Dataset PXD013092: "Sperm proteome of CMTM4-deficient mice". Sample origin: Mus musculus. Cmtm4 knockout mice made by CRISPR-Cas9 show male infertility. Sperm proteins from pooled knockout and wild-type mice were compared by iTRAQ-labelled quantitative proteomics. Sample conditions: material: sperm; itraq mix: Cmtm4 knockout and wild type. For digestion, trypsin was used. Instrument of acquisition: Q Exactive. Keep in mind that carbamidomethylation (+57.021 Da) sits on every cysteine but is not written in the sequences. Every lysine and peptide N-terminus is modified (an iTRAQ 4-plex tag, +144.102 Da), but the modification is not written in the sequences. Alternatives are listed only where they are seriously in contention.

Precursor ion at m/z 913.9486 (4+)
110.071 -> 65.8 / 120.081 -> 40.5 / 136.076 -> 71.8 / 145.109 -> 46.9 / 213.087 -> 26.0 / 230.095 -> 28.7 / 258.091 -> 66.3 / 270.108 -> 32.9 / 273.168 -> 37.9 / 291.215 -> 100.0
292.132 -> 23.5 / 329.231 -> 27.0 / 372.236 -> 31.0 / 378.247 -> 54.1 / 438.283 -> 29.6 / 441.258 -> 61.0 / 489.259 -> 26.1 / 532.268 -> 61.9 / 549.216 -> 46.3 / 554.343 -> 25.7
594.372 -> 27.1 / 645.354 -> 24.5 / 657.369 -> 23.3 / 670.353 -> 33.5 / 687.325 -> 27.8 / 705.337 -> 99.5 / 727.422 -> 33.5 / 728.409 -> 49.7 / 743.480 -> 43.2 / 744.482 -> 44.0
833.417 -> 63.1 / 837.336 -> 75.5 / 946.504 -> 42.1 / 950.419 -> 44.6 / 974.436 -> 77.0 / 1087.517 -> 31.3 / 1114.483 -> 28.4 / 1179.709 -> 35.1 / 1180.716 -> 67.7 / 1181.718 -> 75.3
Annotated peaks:
291.215	y1 +K
378.247	y2 +S
670.353	y4 +YE
833.417	y5 +Y
946.504	y6 +L
329.231	b2 +AL
489.259	b3 +C
705.337	b5 +SE
974.436	b8 +PDG
1087.517	b9 +L
687.325	b5-H2O
213.087	internal PD
270.108	internal PDG
110.071	immonium H
120.081	immonium F
136.076	immonium Y
145.109	whole tag
Likeliest peptide: ALCSEPDGLISGSEGELHFPESLHLYYESK, probability 90%
Mods: only the fixed ones
Calculated monoisotopic mass: 3651.7647 Da
Explained intensity: 47%
Protein: Ovochymase-2 (Ovch2, Q7M761)